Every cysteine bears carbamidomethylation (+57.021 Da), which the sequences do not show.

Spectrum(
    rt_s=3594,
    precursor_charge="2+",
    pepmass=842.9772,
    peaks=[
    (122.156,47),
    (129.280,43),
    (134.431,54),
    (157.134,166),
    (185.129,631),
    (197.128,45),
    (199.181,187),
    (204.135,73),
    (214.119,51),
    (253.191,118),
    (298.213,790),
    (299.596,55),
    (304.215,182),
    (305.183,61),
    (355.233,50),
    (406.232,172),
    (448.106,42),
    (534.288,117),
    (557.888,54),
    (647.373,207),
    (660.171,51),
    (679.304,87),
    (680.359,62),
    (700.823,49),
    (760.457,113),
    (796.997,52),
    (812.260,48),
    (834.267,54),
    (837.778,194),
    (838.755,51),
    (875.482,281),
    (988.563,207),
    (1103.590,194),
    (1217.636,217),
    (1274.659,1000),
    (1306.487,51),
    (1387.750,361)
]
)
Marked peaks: 204.14 = y2+ +GK; 305.18 = y3+ +T; 406.23 = y4+ +T; 534.29 = y5+ +Q; 647.37 = y6+ +L; 760.46 = y7+ +L; 875.48 = y8+ +D; 988.56 = y9+ +L; 1103.59 = y10+ +D; 1217.64 = y11+ +N; 1274.66 = y12+ +G; 1387.75 = y13+ +L; 185.13 = b2+ +LA; 298.21 = b3+ +L; 680.36 = b7-NH3+; 157.13 = a2+; 355.23 = int LLQ
Shortlist:
1) LALLGNDLDLLQTTGK 99%
Elemental formula: C74H129N19O25 | Calculated monoisotopic mass: 1683.9407 Da | Share of listed intensity explained: 76% | Cleavages seen: 13 of 15 | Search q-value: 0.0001 | Source protein: Cation or drug efflux system protein (slr0454, P74693) | Residues: 641-656 | Taxon: Synechocystis sp. | Observed mass: 1683.940 Da

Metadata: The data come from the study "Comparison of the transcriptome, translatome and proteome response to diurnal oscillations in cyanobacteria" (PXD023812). organism=Synechocystis sp. PCC 6803 substr. GT-I. Conditions of this sample: strain: PCC 6803 substrain GT-I; material: cells; medium: BG-11; setting: turbidostat photobioreactor, artificial day-night light regime, 7% CO2. The protease used was trypsin. Spectra from Q Exactive HF, fragmentation method HCD.